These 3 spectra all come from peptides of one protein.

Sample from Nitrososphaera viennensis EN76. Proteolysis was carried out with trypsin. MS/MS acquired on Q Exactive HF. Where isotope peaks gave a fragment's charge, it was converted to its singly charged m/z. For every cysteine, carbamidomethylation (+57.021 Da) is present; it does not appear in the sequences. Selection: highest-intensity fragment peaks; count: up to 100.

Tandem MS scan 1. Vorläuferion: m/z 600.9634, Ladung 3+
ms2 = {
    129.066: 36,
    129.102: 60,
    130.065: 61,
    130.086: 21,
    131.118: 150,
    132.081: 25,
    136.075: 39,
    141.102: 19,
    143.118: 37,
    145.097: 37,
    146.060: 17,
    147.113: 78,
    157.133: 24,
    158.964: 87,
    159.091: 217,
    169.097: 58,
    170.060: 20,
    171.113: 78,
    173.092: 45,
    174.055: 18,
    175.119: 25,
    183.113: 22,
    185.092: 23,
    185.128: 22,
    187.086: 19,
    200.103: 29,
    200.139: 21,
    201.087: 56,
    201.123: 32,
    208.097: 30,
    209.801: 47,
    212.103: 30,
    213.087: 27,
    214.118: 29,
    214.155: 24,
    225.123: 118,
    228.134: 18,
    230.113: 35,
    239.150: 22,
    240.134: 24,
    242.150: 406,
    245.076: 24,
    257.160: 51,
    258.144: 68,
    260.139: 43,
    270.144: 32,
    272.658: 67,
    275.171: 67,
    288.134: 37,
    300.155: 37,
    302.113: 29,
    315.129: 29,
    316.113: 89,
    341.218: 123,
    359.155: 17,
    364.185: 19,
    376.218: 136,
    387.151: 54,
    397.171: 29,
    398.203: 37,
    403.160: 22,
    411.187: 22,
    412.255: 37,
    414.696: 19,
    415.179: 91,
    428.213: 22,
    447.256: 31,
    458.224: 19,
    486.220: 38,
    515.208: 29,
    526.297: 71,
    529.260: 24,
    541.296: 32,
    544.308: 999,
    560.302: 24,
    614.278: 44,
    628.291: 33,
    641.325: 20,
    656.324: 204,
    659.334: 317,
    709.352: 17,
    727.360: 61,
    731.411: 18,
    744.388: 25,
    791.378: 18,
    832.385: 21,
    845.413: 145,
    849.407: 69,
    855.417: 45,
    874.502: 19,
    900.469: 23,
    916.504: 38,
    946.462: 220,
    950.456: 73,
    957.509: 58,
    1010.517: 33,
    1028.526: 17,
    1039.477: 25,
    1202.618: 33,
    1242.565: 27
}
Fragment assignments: y1-18 at 129.102, y1-17 at 130.086, internal-PA-28 at 141.102, internal-VA-28 at 143.118, internal-AT-28 at 145.097, y1 at 147.113, W immonium at 159.091, internal-PA at 169.097, internal-VA at 171.113, internal-AT at 173.092, internal-DP-28 at 185.092, internal-AQ at 200.103, internal-QV-28 at 200.139, internal-AE at 201.087, internal-QT-18 at 212.103, internal-DP at 213.087, a2 at 214.155, b2-17 at 225.123, internal-QV at 228.134, internal-QT at 230.113, b2 at 242.150, internal-ED at 245.076, y2-18 at 257.160, y2-17 at 258.144, internal-TW-28 at 260.139, internal-PAT at 270.144, y5^2 at 272.658, y2 at 275.171, internal-TW at 288.134, internal-VAE at 300.155, internal-WD at 302.113, internal-DAQ at 315.129, internal-AED at 316.113, b3 at 341.218, y3 at 376.218, internal-AEDA at 387.151, internal-PATQ at 398.203, internal-TWD at 403.160, b4 at 412.255, y7-17^2 at 414.696, internal-VAED at 415.179, internal-QVAE at 428.213, y4 at 447.256, y5-18 at 526.297, b5 at 541.296, y5 at 544.308, y6-18 at 641.325, b6 at 656.324, y6 at 659.334, b7-18 at 709.352, b7 at 727.360, y7 at 845.413, b8 at 855.417, y8 at 946.462, y11-18 at 1242.565
Peptide candidates: {"LQVAEDAQTWDPATQK": "99%"}

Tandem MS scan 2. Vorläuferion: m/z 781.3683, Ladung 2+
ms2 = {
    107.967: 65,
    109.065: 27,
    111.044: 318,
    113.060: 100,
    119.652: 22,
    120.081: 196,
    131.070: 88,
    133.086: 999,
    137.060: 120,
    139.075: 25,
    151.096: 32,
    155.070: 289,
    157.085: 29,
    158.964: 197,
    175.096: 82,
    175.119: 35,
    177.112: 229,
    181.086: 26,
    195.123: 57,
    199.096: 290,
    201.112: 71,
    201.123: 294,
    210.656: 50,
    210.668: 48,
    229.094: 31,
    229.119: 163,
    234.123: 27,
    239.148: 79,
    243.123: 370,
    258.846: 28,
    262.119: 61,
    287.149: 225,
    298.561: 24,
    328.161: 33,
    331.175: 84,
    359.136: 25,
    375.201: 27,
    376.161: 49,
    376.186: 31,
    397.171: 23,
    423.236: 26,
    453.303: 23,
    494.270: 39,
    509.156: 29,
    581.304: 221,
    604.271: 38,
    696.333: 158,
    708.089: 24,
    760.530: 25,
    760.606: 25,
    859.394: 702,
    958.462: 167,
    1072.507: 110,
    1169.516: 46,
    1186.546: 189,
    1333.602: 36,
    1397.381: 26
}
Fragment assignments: F immonium at 120.081, y1 at 175.119, a2 at 201.123, b2 at 229.119, internal-NNV at 328.161, internal-IFN at 375.201, internal-FNN at 376.161, b3 at 376.186, y3 at 423.236, y4 at 494.270, y5 at 581.304, b5 at 604.271, y6 at 696.333, y7 at 859.394, y8 at 958.462, y9 at 1072.507, y10-17 at 1169.516, y10 at 1186.546, y11 at 1333.602
Peptide candidates: {"DIFNNVYDSATFR": "99%"}

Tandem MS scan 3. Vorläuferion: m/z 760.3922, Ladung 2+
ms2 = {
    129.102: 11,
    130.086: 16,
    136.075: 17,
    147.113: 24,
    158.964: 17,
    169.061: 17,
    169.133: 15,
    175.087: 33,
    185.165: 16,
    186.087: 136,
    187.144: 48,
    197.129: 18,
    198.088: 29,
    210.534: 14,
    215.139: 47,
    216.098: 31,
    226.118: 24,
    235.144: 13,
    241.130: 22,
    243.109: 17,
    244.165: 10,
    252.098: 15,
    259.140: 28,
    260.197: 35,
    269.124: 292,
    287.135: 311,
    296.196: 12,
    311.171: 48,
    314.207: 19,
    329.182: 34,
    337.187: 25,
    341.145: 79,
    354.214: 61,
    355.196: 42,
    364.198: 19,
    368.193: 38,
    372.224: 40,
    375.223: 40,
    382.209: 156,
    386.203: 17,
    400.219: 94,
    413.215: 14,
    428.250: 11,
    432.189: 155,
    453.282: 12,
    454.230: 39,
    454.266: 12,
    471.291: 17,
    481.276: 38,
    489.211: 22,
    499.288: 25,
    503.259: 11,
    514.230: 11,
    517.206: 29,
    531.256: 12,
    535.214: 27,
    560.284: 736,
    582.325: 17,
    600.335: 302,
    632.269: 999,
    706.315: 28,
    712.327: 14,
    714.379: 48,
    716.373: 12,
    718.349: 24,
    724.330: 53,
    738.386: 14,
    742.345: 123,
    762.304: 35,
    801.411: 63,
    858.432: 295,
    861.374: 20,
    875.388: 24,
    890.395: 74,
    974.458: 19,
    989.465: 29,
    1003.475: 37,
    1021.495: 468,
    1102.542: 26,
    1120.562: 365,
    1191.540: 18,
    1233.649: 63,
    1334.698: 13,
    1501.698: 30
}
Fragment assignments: y1-18 at 129.102, y1-17 at 130.086, Y immonium at 136.075, y1 at 147.113, b2-17 at 169.061, b2 at 186.087, internal-TI-28 at 187.144, internal-TI-18 at 197.129, internal-NT-18 at 198.088, internal-TI at 215.139, internal-NT at 216.098, internal-PQ at 226.118, a3 at 259.140, y2 at 260.197, b3-18 at 269.124, b3 at 287.135, internal-TIV-18 at 296.196, internal-NTI-18 at 311.171, internal-TIV at 314.207, internal-NTI at 329.182, internal-PQD at 341.145, a4 at 372.224, y3 at 375.223, b4-18 at 382.209, b4 at 400.219, internal-NTIV at 428.250, internal-PQDL at 454.230, a5 at 471.291, b5-18 at 481.276, b5 at 499.288, y5-18 at 582.325, y5 at 600.335, y6 at 714.379, y7 at 801.411, y8 at 858.432, y9 at 1021.495, y10 at 1120.562, y11 at 1233.649, y12 at 1334.698
Peptide candidates: {"ANTIVYGSNPQDLK": "99%"}

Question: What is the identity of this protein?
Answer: Peptide/opine/nickel ABC uptake transporter, substrate-binding protein (NVIE_016160, A0A060HK31).

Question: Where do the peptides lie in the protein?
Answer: ANTIVYGSNPQDLK (256-269), DIFNNVYDSATFR (423-435), LQVAEDAQTWDPATQK (461-476).

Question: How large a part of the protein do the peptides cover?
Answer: 4% of the sequence (43 out of 1045 residues).